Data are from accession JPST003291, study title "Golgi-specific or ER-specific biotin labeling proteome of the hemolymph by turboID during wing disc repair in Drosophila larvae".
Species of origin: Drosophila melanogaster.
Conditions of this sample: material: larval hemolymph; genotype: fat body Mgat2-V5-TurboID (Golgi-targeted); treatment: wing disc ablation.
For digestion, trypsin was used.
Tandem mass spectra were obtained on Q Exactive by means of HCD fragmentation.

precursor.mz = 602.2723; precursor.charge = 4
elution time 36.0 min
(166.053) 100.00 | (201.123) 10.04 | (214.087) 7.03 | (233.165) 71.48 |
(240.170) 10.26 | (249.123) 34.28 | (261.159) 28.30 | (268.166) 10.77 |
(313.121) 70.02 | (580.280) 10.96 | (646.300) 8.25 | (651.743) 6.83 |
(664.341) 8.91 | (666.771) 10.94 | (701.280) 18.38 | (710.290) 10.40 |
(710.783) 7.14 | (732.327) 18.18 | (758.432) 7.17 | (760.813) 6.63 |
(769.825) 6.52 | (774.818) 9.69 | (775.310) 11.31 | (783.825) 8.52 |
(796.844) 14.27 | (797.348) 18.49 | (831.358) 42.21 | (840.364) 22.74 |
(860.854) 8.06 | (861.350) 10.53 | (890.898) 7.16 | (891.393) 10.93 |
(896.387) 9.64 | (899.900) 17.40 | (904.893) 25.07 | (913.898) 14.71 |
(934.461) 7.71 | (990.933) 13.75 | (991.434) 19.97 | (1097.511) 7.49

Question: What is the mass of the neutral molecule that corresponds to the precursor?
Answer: 2405.060 Da, which is the difference m/z − 1.00728 multiplied by 4.

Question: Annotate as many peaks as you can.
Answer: 166.053 y1, 313.121 y2, 580.280 y5, 261.159 b2, 934.461 b8, 1097.511 b9, 646.300 b11++, 732.327 b13++, 796.844 b14++, 840.364 b15++, 913.898 b16++, 990.933 b18++, 249.123 y2-CH4SO, 831.358 b15-H2O++, 904.893 b16-H2O++, 233.165 a2, 268.166 internal PGL, 797.348 b14++ isotope, 991.434 b18++ isotope

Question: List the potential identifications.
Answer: FIVNEGHHYGHGDESFPGLFM(ox)
Posterior probability: 0.99

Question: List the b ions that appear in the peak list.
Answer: b2, b8, b9, b11, b13, b14, b15, b16 and b18.

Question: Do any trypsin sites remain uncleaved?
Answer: No, none.

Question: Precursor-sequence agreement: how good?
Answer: Theoretical m/z 602.2707; mass error +2.7 ppm.

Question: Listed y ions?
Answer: y1, y2 and y5.